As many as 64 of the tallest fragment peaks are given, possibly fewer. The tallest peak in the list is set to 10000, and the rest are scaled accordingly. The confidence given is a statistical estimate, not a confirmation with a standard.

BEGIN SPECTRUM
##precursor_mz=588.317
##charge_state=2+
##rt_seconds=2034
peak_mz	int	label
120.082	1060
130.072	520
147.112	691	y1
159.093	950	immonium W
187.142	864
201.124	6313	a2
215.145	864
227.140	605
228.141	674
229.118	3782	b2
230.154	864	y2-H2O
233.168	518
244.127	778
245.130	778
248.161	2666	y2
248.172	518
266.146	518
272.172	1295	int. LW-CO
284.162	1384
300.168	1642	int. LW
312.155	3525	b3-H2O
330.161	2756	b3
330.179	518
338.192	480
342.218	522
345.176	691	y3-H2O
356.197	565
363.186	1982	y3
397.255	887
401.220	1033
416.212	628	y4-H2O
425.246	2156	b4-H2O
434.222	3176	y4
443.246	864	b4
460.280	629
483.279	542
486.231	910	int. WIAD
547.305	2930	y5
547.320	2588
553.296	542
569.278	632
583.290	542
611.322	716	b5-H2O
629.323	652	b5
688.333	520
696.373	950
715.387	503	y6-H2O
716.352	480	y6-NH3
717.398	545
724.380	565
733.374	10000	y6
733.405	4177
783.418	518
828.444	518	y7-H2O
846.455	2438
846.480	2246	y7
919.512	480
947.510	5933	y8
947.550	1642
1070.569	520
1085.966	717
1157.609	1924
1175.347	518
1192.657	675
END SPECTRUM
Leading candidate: DLTLWIADTK
Match probability: 0.99
Calculated mass: 1174.6234 Da
Bond coverage: 8 of 9
Observed mass: 1174.619 Da
Order not fixed by the main ion series: D1-L2

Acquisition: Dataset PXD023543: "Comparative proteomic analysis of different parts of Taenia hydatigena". Organism: Taenia hydatigena. Enzyme used for proteolysis: trypsin. These spectra were measured on TripleTOF 5600.